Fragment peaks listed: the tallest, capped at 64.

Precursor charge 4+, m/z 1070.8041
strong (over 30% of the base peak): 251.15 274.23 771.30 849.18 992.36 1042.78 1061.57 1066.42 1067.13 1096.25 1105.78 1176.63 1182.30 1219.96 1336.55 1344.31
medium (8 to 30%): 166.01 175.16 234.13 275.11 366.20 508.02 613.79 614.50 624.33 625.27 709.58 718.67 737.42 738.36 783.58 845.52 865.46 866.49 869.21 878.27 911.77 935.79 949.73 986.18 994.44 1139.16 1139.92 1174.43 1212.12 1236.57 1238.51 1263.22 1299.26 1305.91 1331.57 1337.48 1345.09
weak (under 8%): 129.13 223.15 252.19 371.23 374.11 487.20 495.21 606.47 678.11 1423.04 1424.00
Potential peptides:
#1 LHDEEIQELQAQIQEQHVQIDVDVSKPDLTAALRDVR with an M+1 precursor (0.75)
#2 anything else (0.25)
What each peak is: 274.23 y2, 1066.42 precursor-H2O 4+, 251.15 b2, 1096.25 y29 3+, 992.36 y18 2+, 771.30 y14 2+, 1105.78 y20 2+, 737.42 b6, 624.33 b5, 1139.16 y30 3+, 1174.43 y21 2+, 994.44 b8, 1263.22 b21 2+, 878.27 y16 2+, 935.79 y17 2+, 911.77 y24 3+, 366.20 b3, 865.46 b7, 783.58 y7-NH3 or y21 3+, 508.02 y9 2+, 1238.51 y22 2+, 738.36 b6 13C, 869.21 y23 3+ or y16-H2O 2+, 625.27 b5 13C, 175.16 y1, 223.15 a2, 495.21 b4, 678.11 y12 2+, 606.47 b5-H2O, 371.23 y3-H2O

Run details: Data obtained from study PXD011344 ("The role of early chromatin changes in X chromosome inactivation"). Origin (species): Mus musculus. Sample conditions: strain: TX1072 female embryonic stem cell line or derived clone; material: embryonic stem cell nuclear extract; extract: anti-FLAG immunoprecipitation, on-bead digest. Digestion was done with trypsin. Fragmentation by HCD; spectra measured on Orbitrap Fusion. Fragment masses are of low resolution, good to about 0.5 m/z.